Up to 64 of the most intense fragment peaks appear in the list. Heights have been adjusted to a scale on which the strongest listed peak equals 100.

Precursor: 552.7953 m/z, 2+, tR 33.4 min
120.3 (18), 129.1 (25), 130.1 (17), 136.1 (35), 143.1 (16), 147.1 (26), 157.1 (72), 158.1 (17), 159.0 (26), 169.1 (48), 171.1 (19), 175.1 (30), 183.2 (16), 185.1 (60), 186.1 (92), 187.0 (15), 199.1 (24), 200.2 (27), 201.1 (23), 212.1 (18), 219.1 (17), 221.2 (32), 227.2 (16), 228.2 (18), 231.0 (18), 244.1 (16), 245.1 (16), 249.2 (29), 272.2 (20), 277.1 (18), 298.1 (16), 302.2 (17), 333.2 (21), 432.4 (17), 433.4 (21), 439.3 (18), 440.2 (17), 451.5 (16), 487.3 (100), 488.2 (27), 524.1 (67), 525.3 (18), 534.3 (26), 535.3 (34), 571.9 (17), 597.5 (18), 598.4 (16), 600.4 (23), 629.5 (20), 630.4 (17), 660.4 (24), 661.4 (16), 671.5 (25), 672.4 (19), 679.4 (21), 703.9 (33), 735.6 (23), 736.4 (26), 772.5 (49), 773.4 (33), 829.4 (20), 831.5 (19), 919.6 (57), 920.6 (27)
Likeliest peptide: GQFTALPGWK (secure, 99%)
Modifications: none; Formula: C53H77N13O13; Calculated mass: 1103.5764 Da; Error: -0.3 ppm; Source protein: Advillin (Avil, O88398); Taxon: Mus musculus; Stretches of unproven order: G1-Q2, P7-W9
Peak assignments: 147.1 is y1+ | 487.3 is y4+ | 600.4 is y5+ | 671.5 is y6+ | 772.5 is y7+ | 919.6 is y8+ | 186.1 is b2+ | 169.1 is b2-NH3+ | 333.2 is y2+ or b3+ | 120.3 is imm F | 920.6 is y8+ isotope

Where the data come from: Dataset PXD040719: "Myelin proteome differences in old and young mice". Origin (species): Mus musculus. The proteins had been digested by trypsin. The fragmentation method was HCD, and the measurements were made on Orbitrap Fusion Lumos. Fragment masses are of low resolution, good to about 0.5 m/z.